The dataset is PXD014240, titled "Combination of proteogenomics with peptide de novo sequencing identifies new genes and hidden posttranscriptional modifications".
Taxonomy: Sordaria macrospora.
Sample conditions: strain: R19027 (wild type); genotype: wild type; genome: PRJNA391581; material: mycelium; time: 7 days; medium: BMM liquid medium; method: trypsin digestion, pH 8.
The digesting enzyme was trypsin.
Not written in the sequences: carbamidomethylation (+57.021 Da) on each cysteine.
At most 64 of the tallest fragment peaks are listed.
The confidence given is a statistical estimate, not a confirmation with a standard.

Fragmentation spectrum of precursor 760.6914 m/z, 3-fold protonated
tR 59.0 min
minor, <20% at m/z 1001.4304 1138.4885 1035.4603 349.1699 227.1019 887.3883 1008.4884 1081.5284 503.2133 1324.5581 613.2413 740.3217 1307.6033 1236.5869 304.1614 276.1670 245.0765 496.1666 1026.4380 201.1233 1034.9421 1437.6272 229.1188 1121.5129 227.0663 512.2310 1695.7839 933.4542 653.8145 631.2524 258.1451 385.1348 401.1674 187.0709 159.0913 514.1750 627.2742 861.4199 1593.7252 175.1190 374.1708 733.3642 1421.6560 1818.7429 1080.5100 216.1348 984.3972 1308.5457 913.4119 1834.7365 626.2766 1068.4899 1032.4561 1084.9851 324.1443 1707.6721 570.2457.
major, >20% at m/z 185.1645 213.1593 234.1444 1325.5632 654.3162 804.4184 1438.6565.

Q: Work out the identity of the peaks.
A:
234.1444 y2
349.1699 y3
512.2310 y4
626.2766 y5
740.3217 y6
887.3883 y7
1001.4304 y8
1138.4885 y9
1324.5581 y10
1593.7252 y13
213.1593 b2
216.1348 y2-H2O
984.3972 y8-NH3
185.1645 a2
201.1233 internal VE-CO
227.0663 internal ED-H2O
229.1188 internal VE
245.0765 internal ED
258.1451 internal TGV
324.1443 internal WH
159.0913 imm W

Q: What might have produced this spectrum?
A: IVEDETGVLWHNFNNYDSK, 0.99

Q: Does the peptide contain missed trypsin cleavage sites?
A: None present.